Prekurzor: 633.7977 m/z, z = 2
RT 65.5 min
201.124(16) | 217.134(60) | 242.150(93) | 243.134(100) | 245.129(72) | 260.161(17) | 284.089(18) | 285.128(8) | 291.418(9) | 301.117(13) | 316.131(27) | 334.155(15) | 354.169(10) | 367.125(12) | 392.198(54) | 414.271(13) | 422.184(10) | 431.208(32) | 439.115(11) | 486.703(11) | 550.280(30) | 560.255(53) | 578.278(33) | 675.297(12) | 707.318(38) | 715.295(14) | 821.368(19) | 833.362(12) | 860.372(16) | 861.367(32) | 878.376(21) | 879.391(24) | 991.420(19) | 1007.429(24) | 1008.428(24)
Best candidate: FPFWENGEQL [near certain, 99%]
Modified residues: none
Formula: C61H79N13O17
Precursor error: +7.2 ppm
Bond coverage: 6 of 9
Taxon: Galleria mellonella
Observed mass: 1265.581 Da
Cleavage: one end was not made by the enzyme
Annotated peaks: 217.134 a2, 242.150 y2-H2O, 243.134 y2-NH3, 245.129 b2, 260.161 y2, 301.117 int ENG, 316.131 int WE, 334.155 int FW, 392.198 b3, 431.208 int PFW, 550.280 a4, 560.255 int PFWE, 578.278 b4, 707.318 b5, 821.368 b6, 860.372 b7-H2O, 861.367 b7-NH3, 1007.429 b8, 1008.428 b8 iso1

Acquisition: The biological source of the sample is Galleria mellonella. Sample conditions: material: saliva; time: larva; medium: beeswax. Digestion was done with trypsin. The experiment used Q Exactive HF as its mass spectrometer.